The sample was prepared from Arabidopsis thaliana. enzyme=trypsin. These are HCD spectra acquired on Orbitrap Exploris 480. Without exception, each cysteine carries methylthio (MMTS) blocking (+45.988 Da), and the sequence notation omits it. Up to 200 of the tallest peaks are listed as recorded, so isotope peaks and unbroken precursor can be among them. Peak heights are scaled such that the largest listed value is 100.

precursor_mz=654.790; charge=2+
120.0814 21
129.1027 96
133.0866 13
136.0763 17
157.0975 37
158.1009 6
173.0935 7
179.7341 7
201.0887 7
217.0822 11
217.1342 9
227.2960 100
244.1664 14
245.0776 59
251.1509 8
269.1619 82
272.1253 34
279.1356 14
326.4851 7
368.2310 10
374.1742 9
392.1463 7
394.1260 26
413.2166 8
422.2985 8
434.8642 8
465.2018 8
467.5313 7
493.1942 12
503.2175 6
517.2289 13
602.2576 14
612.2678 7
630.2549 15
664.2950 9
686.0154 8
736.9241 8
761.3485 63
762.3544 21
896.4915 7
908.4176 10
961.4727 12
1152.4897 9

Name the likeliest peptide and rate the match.
GVDEFPFCVHL
Estimated confidence: very high

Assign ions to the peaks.
  120.0814 immonium F
  129.1027 a2
  157.0975 b2
  158.1009 b2 M+1
  217.0822 internal DE-CO
  245.0776 internal DE
  251.1509 y2-H2O
  269.1619 y2
  272.1253 b3
  368.2310 y3
  374.1742 internal EFP
  392.1463 internal DEF
  394.1260 internal PFC
  493.1942 internal PFCV
  517.2289 y4
  630.2549 internal PFCVH
  664.2950 y5
  761.3485 y6
  762.3544 y6 M+1
  908.4176 y7
  1152.4897 y9

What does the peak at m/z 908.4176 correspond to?
Identity of m/z 908.4176: y7 - the last 7 residues (FPFCVHL), charge 1+.

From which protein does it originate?
Large ribosomal subunit protein uL16x (RPL10C, Q93W22), residues 42 to 52; it is shared, with other genes numbering 4.